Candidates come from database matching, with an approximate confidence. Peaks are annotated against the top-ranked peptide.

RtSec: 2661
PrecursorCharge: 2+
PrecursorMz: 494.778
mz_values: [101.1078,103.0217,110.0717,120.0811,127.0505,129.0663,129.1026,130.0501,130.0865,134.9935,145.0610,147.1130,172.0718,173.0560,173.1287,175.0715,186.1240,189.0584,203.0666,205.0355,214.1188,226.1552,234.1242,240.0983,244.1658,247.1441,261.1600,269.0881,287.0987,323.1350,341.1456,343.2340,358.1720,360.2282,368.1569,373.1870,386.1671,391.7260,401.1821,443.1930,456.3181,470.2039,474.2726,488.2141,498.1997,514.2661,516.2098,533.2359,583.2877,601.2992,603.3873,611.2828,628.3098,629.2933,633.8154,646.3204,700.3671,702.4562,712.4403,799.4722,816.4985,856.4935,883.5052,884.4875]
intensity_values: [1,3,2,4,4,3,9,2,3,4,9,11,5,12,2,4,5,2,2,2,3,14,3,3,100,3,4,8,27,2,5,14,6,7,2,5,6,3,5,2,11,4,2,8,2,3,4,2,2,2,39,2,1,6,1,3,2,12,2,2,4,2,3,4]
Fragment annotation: imm. K at 101.1078, imm. F at 120.0811, y1-H2O at 129.1026, y1-NH3 at 130.0865, a2 at 145.0610, y1 at 147.1130, int(GN) at 172.0718, b2 at 173.0560, int(NV-CO) at 186.1240, int(NV) at 214.1188, y2-H2O at 226.1552, y2 at 244.1658, int(VF) at 247.1441, int(FL) at 261.1600, b3-H2O at 269.0881, b3 at 287.0987, y3 at 343.2340, a4 at 358.1720, int(VFL) at 360.2282, b4-H2O at 368.1569, b4 at 386.1671, y4 at 456.3181, int(NVFL) at 474.2726, b5-NH3 at 516.2098, b5 at 533.2359, y5 at 603.3873, b6-H2O at 628.3098, b6-NH3 at 629.2933, b6 at 646.3204, y6 at 702.4562, y7-NH3 at 799.4722, y7 at 816.4985, y8-NH3 at 856.4935
Match: DGNVFLVPK - 0.99
Modified residues: none; Calculated mass: 987.5389 Da; Backbone bonds with an ion: 7 of 8; Protein match: Nuclear factor erythroid 2-related factor 2 (NFE2L2, Q16236); Species: Homo sapiens; Neutral mass: 987.541 Da; Order not shown by the fragments: D1-G2

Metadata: The sample under study is from Homo sapiens. Conditions of this sample: strain: U2OS; material: cells; method: Q Exactive HF; fraction: F2. Enzyme used for proteolysis: trypsin. The method of fragmentation was HCD.